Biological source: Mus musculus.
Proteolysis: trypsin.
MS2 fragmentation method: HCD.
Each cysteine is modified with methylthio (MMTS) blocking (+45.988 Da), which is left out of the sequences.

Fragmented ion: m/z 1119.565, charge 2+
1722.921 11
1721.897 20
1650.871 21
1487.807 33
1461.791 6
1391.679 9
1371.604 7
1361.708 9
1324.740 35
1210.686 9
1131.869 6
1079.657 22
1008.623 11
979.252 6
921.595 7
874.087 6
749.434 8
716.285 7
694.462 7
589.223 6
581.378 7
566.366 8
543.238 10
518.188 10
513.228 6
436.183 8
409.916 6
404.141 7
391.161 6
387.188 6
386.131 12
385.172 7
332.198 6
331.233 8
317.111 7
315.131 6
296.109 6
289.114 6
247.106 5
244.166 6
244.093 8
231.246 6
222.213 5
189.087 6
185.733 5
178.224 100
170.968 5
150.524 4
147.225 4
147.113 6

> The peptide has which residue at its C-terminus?
That is lysine (K).

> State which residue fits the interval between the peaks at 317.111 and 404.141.
The separation is 87.030, consistent with serine (S) at residue mass 87.032.

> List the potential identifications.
{"DSNSLAYYNMASGAVIHLALK": "99%"}

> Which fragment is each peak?
y1 147.113 | y3 331.233 | y5 581.378 | y6 694.462 | y9 921.595 | y10 1008.623 | y11 1079.657 | y12 1210.686 | y13 1324.740 | y14 1487.807 | y15 1650.871 | y16 1721.897 | b3 317.111 | b4 404.141 | b4-H2O 386.131 | a3 289.114